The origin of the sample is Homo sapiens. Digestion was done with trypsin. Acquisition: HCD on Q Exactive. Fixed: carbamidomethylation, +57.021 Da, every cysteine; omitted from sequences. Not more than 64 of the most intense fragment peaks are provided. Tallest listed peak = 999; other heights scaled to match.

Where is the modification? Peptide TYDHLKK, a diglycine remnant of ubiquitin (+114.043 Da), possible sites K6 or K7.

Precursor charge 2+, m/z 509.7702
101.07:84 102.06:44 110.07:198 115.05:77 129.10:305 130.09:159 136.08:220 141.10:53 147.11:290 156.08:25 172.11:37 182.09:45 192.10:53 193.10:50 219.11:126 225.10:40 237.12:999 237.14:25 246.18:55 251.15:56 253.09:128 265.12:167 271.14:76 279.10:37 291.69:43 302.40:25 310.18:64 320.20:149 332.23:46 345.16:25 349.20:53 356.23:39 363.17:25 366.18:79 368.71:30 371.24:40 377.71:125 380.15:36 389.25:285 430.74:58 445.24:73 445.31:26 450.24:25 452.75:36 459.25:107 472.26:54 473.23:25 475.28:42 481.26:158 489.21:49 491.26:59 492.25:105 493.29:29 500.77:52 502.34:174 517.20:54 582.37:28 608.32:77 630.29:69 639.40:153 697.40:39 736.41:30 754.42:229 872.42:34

The modification resides on K6; written in full, TYDHLK[GG]K. K6 fits y1 at 147.11 and b6 at 872.42; the alternative, K7, fails to.

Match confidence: 0.99
Matched peaks: 110.07 = H immonium | 129.10 = y1-18 | 130.09 = y1-17 | 136.08 = Y immonium | 147.11 = y1 | 225.10 = internal-DH-28 | 237.12 = a2 | 251.15 = internal-HL | 253.09 = internal-DH | 265.12 = b2 | 279.10 = internal-YD | 320.20 = y4^2 | 356.23 = internal-LK[GG] | 366.18 = internal-DHL | 368.71 = y5-18^2 | 371.24 = y2-18 | 377.71 = y5^2 | 380.15 = b3 | 389.25 = y2 | 450.24 = y6-18^2 | 459.25 = y6^2 | 489.21 = a4 | 493.29 = internal-HLK[GG] | 500.77 = precursor-18^2 | 502.34 = y3 | 517.20 = b4 | 608.32 = internal-DHLK[GG] | 630.29 = b5 | 639.40 = y4 | 736.41 = y5-18 | 754.42 = y5 | 872.42 = b6